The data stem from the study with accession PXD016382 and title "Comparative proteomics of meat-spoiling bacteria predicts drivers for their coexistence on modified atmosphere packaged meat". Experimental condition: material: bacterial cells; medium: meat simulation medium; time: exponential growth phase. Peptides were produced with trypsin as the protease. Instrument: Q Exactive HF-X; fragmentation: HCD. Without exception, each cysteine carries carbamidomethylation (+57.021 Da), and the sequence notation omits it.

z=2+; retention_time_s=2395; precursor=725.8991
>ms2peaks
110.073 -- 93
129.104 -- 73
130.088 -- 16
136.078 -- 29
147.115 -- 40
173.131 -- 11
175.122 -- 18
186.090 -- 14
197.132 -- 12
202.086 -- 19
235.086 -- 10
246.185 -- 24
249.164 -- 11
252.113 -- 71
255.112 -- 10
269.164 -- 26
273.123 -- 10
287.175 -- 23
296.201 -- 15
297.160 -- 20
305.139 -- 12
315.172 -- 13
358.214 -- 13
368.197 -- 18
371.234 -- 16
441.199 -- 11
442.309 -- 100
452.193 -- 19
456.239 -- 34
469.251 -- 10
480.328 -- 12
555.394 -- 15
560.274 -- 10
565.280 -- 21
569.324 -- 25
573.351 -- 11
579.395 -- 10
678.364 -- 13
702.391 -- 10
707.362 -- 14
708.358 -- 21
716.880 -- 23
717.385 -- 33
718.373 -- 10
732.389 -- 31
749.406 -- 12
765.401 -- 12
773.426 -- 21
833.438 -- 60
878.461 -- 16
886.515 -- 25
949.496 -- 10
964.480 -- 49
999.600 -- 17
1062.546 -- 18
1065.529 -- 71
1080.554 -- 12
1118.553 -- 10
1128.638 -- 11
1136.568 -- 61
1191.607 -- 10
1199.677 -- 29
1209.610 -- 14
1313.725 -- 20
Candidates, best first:
1. HNAEILAEANQLK: confident, 99%
Mods: none
Formula: C62H103N19O21
Monoisotopic mass: 1449.7576 Da
Share of listed intensity explained: 43%
Cleavages seen: 11 of 12
Protein: Large ribosomal subunit protein bL9 (rplI, A0AAW8REQ6)
Protein positions: 57-69
Residues the ladder does not order: N10-Q11
Ion assignments:
110.073  H immonium
129.104  y1-H2O
130.088  y1-NH3
147.115  y1
235.086  b2-NH3
252.113  b2
305.139  b3-H2O
371.234  y3-NH3
452.193  b4
565.280  b5
573.351  y5
678.364  b6
702.391  y6
716.880  precursor-H2O++
717.385  precursor-NH3++
732.389  b7-NH3
749.406  b7
773.426  y7
878.461  b8
886.515  y8
949.496  b9
999.600  y9
1128.638  y10
1191.607  b11
1199.677  y11
1313.725  y12
Likely co-fragmented peptide: GGSIATMTYIGSHR (2+), giving y1 175.122, b3 202.086, b4 315.172, y4 456.239, y5 569.324, y7 833.438, y8 964.480, y9 1065.529, y10 1136.568